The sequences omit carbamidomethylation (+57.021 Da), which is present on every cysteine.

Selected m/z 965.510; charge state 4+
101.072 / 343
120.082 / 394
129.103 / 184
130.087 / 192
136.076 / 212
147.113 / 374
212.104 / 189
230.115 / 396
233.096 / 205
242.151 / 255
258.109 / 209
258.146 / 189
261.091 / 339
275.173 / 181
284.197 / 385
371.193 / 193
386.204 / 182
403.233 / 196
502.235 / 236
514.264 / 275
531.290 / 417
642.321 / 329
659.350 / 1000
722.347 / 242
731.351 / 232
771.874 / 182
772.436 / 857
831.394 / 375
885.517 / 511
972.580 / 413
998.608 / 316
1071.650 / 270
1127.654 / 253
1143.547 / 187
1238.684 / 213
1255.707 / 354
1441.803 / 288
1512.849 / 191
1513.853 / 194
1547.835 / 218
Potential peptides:
1. MEAGLSELSGSVAQTVTQLQTTLASVQELLIQQQQK as its M+1 isotope (prob. 0.80)
Neutral mass: 3858.011 Da (M+1 peak)
Fragment matches:
101.072 / 343 "imm. Q"
120.082 / 394 "unknown"
129.103 / 184 "y1-H2O"
130.087 / 192 "y1-NH3"
136.076 / 212 "unknown"
147.113 / 374 "y1"
212.104 / 189 "QT-H2O internal"
230.115 / 396 "QT internal"
233.096 / 205 "a2"
242.151 / 255 "QL internal"
258.109 / 209 "QE internal"
258.146 / 189 "y2-NH3"
261.091 / 339 "b2"
275.173 / 181 "y2"
284.197 / 385 "unknown"
371.193 / 193 "QEL internal"
386.204 / 182 "y3-NH3"
403.233 / 196 "y3"
502.235 / 236 "b5"
514.264 / 275 "y4-NH3"
531.290 / 417 "y4"
642.321 / 329 "y5-NH3"
659.350 / 1000 "y5"
722.347 / 242 "unknown"
731.351 / 232 "unknown"
771.874 / 182 "unknown"
772.436 / 857 "y6"
831.394 / 375 "b8"
885.517 / 511 "y7"
972.580 / 413 "unknown"
998.608 / 316 "y8"
1071.650 / 270 "unknown"
1127.654 / 253 "y9"
1143.547 / 187 "b12-H2O"
1238.684 / 213 "y10-NH3"
1255.707 / 354 "y10"
1441.803 / 288 "y12"
1512.849 / 191 "y13"
1513.853 / 194 "y13 M+1"
1547.835 / 218 "unknown"

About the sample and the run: Organism of origin: Homo sapiens. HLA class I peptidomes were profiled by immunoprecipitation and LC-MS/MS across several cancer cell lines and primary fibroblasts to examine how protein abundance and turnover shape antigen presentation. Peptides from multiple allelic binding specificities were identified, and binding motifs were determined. Conditions of this sample: material: cells; extract: HLA class I bound peptides (immunoprecipitation); fraction: SCX fraction 3. Peptide fragmentation: HCD.